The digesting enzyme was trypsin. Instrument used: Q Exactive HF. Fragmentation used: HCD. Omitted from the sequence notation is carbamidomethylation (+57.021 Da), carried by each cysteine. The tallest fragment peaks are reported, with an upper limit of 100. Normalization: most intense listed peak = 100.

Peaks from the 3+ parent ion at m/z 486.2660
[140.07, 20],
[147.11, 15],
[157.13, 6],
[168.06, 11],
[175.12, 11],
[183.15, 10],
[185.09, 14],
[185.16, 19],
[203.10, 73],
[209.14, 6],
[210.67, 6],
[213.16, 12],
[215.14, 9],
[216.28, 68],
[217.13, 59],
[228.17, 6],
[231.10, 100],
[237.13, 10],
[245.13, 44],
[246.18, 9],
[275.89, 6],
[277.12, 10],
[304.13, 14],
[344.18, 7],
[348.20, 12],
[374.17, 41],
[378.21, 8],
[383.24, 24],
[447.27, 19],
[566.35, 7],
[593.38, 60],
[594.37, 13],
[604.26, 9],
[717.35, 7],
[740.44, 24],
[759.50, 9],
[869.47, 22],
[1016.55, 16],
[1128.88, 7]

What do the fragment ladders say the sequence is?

The precursor m/z of 486.2660 at charge 3+ translates to a neutral mass of 1455.776 Da.

y series, C-terminal residue first, counted from water plus a proton (19.018):
y1 147.11: +128.09 = K
y2 246.18: +99.07 = V
y3 383.24: +137.06 = H
y5 593.38: +210.14 = maybe L/I + P; order not shown
y6 740.44: +147.06 = F
y7 869.47: +129.03 = E
y8 1016.55: +147.08 = F
The whole peptide (MH+) lies 440.23 above the last y ion, matching a gap, left open

b series | from N-terminus | start H+ (1.007):
b2 231.10: +230.09 = maybe E + T, or M + V; order not shown
b3 344.18: +113.08 = L/I
b? 717.35: +373.17 = a gap, left open

Given the precursor mass, the b ion at 344.18 and the y ion at 1016.55 break bonds that are 97.06 apart: P

Together the steps give <230.09>LPFEF<210.14>HVK, with each open stretch written as its mass. L is written for L/I.

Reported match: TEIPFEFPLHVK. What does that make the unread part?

TE accounts for the 230.09 gap (calc. 230.090).
PL accounts for the 210.14 gap (calc. 210.137).
Total: 1455.776 Da calculated, 1455.776 Da from the precursor.

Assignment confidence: 99%
Marked peaks: b2 at 231.10; a2 at 203.10; y5 at 593.38; int. PF-CO at 217.13; int. PF at 245.13; int. PFE at 374.17; y6 at 740.44; y3 at 383.24; y7 at 869.47; int. PLHV at 447.27; y8 at 1016.55; y1 at 147.11; int. PLH at 348.20; int. HV at 237.13; int. FE at 277.12; y2 at 246.18; b6 at 717.35; b3 at 344.18; int. HV-CO at 209.14; y2-H2O at 228.17